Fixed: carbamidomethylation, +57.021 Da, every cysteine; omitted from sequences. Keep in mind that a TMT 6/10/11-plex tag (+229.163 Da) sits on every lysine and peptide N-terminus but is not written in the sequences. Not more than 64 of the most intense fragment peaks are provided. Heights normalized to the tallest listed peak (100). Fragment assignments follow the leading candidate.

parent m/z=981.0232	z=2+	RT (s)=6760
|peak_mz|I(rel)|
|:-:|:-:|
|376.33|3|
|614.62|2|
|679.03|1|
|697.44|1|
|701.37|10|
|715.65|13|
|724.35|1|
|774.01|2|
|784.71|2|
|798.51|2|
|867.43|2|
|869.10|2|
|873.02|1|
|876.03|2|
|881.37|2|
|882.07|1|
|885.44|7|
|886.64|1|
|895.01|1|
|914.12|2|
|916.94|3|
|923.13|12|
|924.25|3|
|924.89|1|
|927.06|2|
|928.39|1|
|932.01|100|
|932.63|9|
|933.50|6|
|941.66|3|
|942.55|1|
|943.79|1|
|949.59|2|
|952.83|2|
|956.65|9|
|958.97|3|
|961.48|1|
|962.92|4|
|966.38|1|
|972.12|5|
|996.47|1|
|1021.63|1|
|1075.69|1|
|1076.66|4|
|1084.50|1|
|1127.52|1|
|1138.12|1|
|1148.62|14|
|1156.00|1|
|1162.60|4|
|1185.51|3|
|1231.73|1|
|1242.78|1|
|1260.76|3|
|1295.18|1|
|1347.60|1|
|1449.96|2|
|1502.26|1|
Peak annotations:
376.33 → y1
614.62 → b4
701.37 → b5
715.65 → y4
774.01 → y13-H3PO4²⁺
798.51 → b6
867.43 → b7-H2O
885.44 → b7
886.64 → b7+i
932.01 → parent-H3PO4²⁺
972.12 → parent-H2O²⁺
1076.66 → y7
1148.62 → b10-H3PO4
1162.60 → y9-H3PO4
1260.76 → y9
1449.96 → y12-H3PO4
Leading candidate: SPSLSPSPPS(ph)PIEK [confident, 99%]
PTMs: phosphorylation on S10 | Error: -0.3 ppm | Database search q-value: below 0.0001 | Source protein: Microtubule-associated protein 1B (Map1b, P14873) | Position in protein: 1251-1264 | Species: Mus musculus | Measured neutral mass: 1960.032 Da

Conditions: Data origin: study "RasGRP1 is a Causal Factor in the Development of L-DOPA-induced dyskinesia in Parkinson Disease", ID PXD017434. The origin of the sample is Mus musculus. Sample conditions: material: striatum; treatment: L-DOPA; extract: phosphopeptide enrichment (Fe-NTA). The peptides come from proteins digested with trypsin. Mass spectrometer: Orbitrap Fusion. Fragmentation method: CID. Fragment tolerance: 0.5 m/z.